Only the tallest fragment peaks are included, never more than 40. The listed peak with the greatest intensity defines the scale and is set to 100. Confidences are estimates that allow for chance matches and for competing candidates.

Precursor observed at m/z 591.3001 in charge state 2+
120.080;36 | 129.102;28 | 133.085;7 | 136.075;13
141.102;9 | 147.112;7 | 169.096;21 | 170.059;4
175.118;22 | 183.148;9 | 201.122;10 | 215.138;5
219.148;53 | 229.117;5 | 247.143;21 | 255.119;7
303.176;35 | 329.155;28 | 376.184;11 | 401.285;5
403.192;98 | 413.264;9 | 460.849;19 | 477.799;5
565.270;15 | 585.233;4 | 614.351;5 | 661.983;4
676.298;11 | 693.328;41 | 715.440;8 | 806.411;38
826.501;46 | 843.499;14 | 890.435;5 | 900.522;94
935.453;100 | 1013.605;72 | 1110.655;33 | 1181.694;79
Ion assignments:
immonium F	120.080
y1	175.118
a2	219.148
b2	247.143
y2	303.176
b3	376.184
y4	565.270
y5-NH3	676.298
y5	693.328
y6	806.411
y7	935.453
Peptide matches:
1. FVEIQFDQR [confident, 99%]
Modifications: none
Chemical formula: C54H80N14O16
Precursor error: -1.7 ppm
Bonds covered: 6 of 8
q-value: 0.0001
Neutral mass: 1180.586 Da
Residues the ladder does not order: F1-V2, F6-D7

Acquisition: The origin of the sample is Arabidopsis thaliana. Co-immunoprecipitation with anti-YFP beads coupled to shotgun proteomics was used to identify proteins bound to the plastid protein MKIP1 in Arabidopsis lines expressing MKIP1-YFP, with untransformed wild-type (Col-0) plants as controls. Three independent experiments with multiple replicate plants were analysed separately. Conditions of this sample: strain: Col-0; extract: anti-YFP co-immunoprecipitate. Proteolytic enzyme: trypsin. Instrument of acquisition: Q Exactive. Fragment m/z values are singly charged equivalents where a charge could be assigned, and as recorded otherwise.